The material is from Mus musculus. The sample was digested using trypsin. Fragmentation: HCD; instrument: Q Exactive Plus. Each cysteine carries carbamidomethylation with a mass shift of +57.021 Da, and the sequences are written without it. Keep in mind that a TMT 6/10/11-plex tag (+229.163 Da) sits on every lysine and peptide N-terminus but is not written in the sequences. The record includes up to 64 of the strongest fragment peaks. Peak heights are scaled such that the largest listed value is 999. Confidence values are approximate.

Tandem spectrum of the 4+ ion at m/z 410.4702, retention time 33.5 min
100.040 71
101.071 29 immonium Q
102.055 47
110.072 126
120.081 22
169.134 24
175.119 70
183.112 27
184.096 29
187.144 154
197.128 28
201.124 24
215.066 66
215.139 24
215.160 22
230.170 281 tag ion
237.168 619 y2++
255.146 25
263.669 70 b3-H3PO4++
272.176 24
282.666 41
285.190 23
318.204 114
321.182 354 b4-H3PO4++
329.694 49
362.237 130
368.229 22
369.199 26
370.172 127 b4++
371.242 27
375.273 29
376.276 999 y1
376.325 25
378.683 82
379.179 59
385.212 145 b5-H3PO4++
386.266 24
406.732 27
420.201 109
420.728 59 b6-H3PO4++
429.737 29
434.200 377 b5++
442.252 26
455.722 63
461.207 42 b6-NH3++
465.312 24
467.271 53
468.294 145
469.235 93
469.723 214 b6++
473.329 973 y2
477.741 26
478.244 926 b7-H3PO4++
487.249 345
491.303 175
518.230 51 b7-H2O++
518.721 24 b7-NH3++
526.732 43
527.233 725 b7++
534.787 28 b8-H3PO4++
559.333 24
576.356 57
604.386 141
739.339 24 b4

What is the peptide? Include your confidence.
RAS[Phospho]DQADLPK
Reliability: confident

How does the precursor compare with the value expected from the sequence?
Calculated m/z 410.4709 implies an error of -1.6 ppm.

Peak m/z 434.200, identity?
Assignment for m/z 434.200: b5++, i.e. the first 5 residues (RASDQ), charge 2+.

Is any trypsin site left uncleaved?
Missed after R1; count 1.